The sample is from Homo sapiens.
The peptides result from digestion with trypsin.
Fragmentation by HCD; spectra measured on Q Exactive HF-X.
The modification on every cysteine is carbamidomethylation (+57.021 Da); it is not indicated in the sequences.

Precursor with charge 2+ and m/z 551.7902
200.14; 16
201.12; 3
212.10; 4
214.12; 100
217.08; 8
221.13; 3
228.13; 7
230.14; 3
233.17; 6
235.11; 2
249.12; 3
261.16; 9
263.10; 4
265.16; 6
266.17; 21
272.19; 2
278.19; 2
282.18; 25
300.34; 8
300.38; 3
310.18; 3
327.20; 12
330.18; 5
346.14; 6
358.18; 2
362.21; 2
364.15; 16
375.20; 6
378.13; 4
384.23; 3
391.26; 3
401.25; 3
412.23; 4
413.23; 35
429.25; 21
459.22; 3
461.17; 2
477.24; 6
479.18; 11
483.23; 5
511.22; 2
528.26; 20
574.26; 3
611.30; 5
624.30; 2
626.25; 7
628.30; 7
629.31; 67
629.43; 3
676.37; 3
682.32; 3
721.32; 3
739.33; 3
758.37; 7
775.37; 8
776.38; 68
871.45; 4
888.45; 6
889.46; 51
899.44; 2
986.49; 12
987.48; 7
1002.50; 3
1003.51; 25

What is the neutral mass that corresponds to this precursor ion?
It is 1101.566 Da, since (m/z − 1.00728) × 2 gives that value.

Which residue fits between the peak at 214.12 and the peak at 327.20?
Taking the difference yields 113.08, in agreement with leucine or isoleucine (L/I), residue mass 113.08.

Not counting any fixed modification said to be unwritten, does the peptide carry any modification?
Yes, list a SILAC label on K9.

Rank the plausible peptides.
VNLFTDFDK[Label:2H(4)] (near certain, 99%)

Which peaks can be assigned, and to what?
int(NL-CO)	200.14
b2	214.12
int(TD)	217.08
int(FT-CO)	221.13
int(NL)	228.13
int(LF-CO)	233.17
int(DF-CO)	235.11
int(FT)	249.12
int(LF)	261.16
int(DF)	263.10
y2	266.17
b3-NH3	310.18
b3	327.20
int(FTD-H2O)	346.14
int(LFT)	362.21
int(FTD)	364.15
int(NLF)	375.20
int(DFD)	378.13
y3	413.23
int(LFTD)	477.24
int(TDFD)	479.18
y4	528.26
y5-H2O	611.30
y5	629.31
y6-H2O	758.37
y6	776.38
y7-H2O	871.45
y7	889.46
y8-NH3	986.49
y8	1003.51

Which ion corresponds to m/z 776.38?
The annotation at m/z 776.38 is y6, which stands for the last 6 residues (FTDFDK), charge 1+.

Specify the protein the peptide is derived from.
Eukaryotic translation initiation factor 3 subunit B (EIF3B, P55884), residues 263 to 271.